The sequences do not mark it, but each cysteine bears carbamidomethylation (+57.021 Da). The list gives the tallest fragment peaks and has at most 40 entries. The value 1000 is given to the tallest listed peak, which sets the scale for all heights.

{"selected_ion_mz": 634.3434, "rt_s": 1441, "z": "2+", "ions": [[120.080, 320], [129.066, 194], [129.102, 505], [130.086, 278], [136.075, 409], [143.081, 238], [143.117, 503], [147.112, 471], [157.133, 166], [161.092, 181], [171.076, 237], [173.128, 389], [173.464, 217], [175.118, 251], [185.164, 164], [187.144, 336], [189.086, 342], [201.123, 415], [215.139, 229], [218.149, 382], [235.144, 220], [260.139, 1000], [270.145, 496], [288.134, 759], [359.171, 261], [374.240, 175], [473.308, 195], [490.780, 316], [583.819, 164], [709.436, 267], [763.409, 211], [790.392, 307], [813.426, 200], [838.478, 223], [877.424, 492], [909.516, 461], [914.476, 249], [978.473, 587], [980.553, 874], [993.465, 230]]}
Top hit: TWAAEHVVGVAK
Confidence: high
Modifications: none; Elemental formula: C58H90N16O16; Error: +0.1 ppm; Bond coverage: 9 of 11; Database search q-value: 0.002; Measured neutral mass: 1266.672 Da; Order not fixed by the main ion series: H6-V7, G9-V10
Fragment assignments: a2 260.14; y10 980.55; b2 288.13; y1-H2O 129.10; y1 147.11; y9 909.52; y2-NH3 201.12; y2 218.15; y10 2+ 490.78; y1-NH3 130.09; y7 709.44; b3 359.17; int(AA) 143.08; y8 838.48; y5 473.31; y4 374.24; y11 2+ 583.82

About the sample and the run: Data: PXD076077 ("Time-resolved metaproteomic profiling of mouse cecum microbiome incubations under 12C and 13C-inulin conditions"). Peptides were generated by digestion with trypsin. Note that the data were acquired on Orbitrap Fusion with HCD fragmentation.